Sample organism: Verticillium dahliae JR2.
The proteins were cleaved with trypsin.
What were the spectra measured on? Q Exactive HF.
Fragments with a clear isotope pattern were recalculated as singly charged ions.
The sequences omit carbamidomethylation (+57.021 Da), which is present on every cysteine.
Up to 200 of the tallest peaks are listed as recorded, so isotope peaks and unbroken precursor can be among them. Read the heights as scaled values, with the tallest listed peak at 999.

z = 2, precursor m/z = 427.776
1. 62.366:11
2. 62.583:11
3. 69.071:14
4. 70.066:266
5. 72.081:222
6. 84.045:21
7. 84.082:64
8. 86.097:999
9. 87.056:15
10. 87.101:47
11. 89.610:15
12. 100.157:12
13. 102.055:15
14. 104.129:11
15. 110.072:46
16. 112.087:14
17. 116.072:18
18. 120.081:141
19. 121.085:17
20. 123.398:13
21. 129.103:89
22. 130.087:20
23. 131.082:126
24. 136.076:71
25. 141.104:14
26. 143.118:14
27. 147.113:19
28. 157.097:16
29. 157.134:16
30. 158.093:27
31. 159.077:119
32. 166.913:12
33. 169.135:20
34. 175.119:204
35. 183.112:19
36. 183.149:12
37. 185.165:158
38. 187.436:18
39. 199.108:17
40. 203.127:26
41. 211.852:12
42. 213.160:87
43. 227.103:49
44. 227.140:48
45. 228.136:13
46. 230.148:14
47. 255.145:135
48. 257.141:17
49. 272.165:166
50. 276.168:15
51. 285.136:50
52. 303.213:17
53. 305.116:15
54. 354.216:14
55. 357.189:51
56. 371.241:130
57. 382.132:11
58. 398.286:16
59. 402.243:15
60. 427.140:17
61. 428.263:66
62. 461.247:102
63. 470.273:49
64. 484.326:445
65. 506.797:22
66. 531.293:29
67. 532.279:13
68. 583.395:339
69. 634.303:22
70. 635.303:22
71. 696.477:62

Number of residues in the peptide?
The peptide is 8 residues long.

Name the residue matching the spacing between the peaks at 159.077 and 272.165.
The peaks are 113.088 apart, matching leucine or isoleucine (L/I) with residue mass 113.084.

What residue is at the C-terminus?
Arginine, written R.

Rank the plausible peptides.
SAIVLVPR (prob. 99%)

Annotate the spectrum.
70.066 [Imm-P], 72.081 [Imm-V], 86.097 [Imm-L/I], 87.101 [Imm-L/I 13C], 112.087 [Imm-R-NH3], 131.082 [a2], 158.093 [y1-NH3], 159.077 [b2], 175.119 [y1], 185.165 [internal-IV-CO], 213.160 [internal-IV], 255.145 [y2-NH3], 272.165 [b3], 354.216 [y3-NH3], 371.241 [y3], 484.326 [y4], 583.395 [y5], 696.477 [y6]

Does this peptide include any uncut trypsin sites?
None.

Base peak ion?
The peak at m/z 86.097 belongs to Imm-L/I, i.e. the immonium ion of leucine or isoleucine.

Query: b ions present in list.
b2 and b3.

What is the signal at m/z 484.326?
m/z 484.326: y4, the last 4 residues (LVPR), charge 1+.